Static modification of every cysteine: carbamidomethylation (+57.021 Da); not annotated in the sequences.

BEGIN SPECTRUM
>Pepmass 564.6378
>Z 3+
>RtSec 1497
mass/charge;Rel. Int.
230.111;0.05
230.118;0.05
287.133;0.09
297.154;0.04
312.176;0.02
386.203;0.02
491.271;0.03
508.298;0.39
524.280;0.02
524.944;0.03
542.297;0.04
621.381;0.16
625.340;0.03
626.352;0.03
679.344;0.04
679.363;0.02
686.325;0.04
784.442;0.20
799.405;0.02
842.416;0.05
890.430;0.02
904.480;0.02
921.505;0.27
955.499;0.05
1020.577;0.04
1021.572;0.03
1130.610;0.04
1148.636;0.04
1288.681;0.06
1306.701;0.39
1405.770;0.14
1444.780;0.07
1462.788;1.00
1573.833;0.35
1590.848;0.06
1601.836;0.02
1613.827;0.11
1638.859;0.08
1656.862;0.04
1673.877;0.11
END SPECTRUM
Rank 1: TQGVGTQVHYIPVHR [secure, 99%]
Monoisotopic mass: 1690.8903 Da | Share of listed intensity explained: 80% | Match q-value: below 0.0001 | Taxon: Caulobacter vibrioides
Peak labels:
y13 1462.79
y4 508.30
y11 1306.70
y14-NH3 1573.83
y7 921.51
y6 784.44
y5 621.38
y12 1405.77
b3 287.13
y13-H2O 1444.78
y11-H2O 1288.68
y14 1590.85
b2 230.11
y8 1020.58
y9 1148.64
y10(2+) 625.34
y4-NH3 491.27
y8 iso1 1021.57
b4 386.20
y7-NH3 904.48
y2 312.18

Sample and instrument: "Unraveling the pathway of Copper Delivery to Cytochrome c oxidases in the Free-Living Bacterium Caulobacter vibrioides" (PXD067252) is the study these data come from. The sample derives from Caulobacter vibrioides NA1000. Sample conditions: strain: NA1000; material: whole cells. Digestion of the proteins employed trypsin. Spectra from timsTOF Pro.